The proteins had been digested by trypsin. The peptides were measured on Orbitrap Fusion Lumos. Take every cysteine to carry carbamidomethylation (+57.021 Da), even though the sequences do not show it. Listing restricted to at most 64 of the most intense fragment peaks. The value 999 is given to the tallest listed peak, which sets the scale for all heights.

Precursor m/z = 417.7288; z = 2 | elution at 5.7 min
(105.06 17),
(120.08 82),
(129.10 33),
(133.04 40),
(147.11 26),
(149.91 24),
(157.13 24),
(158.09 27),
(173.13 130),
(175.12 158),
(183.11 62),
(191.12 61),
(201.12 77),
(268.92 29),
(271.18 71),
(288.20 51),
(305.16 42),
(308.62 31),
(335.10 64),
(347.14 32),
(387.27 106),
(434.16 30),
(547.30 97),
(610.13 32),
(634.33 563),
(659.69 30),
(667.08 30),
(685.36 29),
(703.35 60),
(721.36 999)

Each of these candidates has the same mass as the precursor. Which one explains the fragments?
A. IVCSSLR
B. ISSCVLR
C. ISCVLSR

Answer: B (ISSCVLR).

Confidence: 99%
Fragment annotation:
- 175.12: y1
- 288.20: y2
- 387.27: y3
- 547.30: y4
- 634.33: y5
- 721.36: y6
- 201.12: b2
- 158.09: y1-NH3
- 271.18: y2-NH3
- 703.35: y6-H2O
- 183.11: b2-H2O
- 173.13: a2
- 335.10: internal SSC
- 347.14: internal SCV
- 133.04: C(cam) immonium